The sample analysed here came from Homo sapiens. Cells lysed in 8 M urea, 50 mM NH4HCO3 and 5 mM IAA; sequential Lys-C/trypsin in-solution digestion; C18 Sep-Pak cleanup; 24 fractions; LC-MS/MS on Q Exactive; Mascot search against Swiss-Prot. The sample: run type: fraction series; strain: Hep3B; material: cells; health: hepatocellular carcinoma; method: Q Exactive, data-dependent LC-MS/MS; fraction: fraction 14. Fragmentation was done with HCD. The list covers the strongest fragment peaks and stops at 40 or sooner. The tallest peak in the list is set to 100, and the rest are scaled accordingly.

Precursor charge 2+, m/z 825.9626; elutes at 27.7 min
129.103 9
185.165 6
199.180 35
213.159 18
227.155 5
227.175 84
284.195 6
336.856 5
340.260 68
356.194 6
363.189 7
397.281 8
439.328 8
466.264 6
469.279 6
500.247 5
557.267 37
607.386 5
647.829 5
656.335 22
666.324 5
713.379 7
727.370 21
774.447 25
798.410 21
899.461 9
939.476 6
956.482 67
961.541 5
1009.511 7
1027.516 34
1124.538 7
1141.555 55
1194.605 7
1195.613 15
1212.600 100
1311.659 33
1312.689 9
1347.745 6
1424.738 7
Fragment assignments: 363.189 is y3 +TDK | 500.247 is y4 +H | 557.267 is y5 +G | 656.335 is y6 +V | 727.370 is y7 +A | 798.410 is y8 +A | 899.461 is y9 +T | 956.482 is y10 +G | 1027.516 is y11 +A | 1141.555 is y12 +N | 1212.600 is y13 +A | 1311.659 is y14 +V | 1424.738 is y15 +L | 227.175 is b2 +LL | 340.260 is b3 +L | 439.328 is b4 +V | 129.103 is y1-H2O | 1009.511 is y11-H2O | 1124.538 is y12-NH3 | 1194.605 is y13-H2O | 647.829 is y14-NH3++ | 607.386 is b6-NH3 | 199.180 is a2 | 185.165 is internal LV-CO | 213.159 is internal LV | 284.195 is internal LVA | 356.194 is internal VANA | 397.281 is internal LLVA
Best hit: LLLVANAGTAAVGHTDK
Certainty: confident
Modified residues: none
Chemical formula: C72H123N21O23
Theoretical neutral mass: 1649.9101 Da
Share of listed intensity explained: 87%
Bond coverage: 13 of 16
Observed mass: 1649.911 Da
Stretches of unproven order: T15-K17